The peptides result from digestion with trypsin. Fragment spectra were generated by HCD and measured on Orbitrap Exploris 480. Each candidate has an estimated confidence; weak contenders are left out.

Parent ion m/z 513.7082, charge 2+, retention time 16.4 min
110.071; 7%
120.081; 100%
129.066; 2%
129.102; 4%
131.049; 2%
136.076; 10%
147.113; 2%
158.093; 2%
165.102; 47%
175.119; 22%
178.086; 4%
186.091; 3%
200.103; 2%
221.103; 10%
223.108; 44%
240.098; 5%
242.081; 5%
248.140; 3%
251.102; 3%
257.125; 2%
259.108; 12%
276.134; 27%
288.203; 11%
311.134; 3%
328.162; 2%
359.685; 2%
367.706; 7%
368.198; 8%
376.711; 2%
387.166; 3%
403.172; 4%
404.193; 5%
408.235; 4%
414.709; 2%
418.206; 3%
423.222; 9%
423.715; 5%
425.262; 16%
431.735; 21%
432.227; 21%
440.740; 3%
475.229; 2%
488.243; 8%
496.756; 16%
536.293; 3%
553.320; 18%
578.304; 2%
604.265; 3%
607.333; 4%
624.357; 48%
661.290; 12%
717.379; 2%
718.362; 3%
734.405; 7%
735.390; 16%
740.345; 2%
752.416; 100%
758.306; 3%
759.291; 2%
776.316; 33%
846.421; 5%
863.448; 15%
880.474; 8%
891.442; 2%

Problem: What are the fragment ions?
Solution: 175.119 y1 +R; 418.206 y3 +NE; 604.265 y5 +GE; 661.290 y6 +G; 776.316 y7 +D; 251.102 b2 +SY; 158.093 y1-NH3; 758.306 y7-H2O; 759.291 y7-NH3; 223.108 a2; 136.076 imm Y

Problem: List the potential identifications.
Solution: SYDGGENER
ID confidence: 99%

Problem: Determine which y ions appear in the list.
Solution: y1, y3, y5, y6 and y7.

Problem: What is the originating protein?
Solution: (rape) hypothetical protein (DARMORV10_A01P16470.1, A0A816XR37, Brassica napus), residues 39 to 47 (other genes whose proteins hold it: 1).